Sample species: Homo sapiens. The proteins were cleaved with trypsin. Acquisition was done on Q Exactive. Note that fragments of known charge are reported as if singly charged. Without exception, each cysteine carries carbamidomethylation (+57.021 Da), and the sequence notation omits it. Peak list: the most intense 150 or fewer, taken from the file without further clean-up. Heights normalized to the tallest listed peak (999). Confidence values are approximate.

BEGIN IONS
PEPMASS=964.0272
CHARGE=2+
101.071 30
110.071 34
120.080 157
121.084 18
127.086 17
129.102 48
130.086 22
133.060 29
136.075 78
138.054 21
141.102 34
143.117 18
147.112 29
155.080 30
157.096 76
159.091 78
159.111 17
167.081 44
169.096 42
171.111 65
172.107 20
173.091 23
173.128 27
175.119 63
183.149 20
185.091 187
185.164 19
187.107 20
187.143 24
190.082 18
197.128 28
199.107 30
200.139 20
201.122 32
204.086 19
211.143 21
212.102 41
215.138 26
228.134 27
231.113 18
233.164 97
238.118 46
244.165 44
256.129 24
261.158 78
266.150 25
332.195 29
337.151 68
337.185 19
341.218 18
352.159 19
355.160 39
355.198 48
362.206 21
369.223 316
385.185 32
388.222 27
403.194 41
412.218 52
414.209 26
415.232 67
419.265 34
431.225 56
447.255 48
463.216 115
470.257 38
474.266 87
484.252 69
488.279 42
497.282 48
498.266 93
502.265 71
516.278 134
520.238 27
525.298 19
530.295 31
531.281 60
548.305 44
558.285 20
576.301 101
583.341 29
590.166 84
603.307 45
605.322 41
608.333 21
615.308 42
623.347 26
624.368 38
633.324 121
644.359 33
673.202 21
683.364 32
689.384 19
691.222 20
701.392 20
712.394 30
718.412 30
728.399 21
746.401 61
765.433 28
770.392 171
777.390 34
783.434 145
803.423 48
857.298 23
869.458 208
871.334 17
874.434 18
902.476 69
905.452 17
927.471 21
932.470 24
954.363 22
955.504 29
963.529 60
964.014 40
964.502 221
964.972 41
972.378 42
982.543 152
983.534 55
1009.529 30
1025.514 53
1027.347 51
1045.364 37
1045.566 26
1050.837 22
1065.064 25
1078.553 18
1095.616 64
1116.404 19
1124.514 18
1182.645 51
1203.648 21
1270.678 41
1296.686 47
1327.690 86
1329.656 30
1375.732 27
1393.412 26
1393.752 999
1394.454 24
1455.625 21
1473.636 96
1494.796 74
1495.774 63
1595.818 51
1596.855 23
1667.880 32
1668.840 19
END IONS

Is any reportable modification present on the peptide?
None.

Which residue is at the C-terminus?
R (arginine).

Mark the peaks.
101.07 Q immonium
120.08 F immonium
121.08 F immonium isotope
155.08 int(AT-H2O)
159.09 W immonium
159.11 int(VS-CO)
169.10 int(VS-H2O)
171.11 int(TP-CO)
173.09 int(AT)
173.13 int(SL-CO)
175.12 y(1)
187.11 int(VS)
199.11 int(TP)
201.12 int(SL)
212.10 int(PN)
233.16 a(2)
261.16 b(2)
332.20 b(3)
369.22 y(3)
412.22 int(PNSL)
415.23 b(4)-H2O
497.28 y(4)
516.28 b(5)-H2O
525.30 int(PNSLL)
624.37 int(PNSLLV)
683.36 y(5)
770.39 y(6)
869.46 y(7)
955.50 prec-NH3++
964.01 prec++
982.54 y(8)
1095.62 y(9)
1182.65 y(10)
1296.69 y(11)
1375.73 y(12)-H2O
1393.75 y(12)
1494.80 y(13)

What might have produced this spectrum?
FLATTPNSLLVSWQPPR 99%

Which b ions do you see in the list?
b2 and b3.

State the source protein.
Fibronectin (FN1, P02751), residues 2002 to 2018.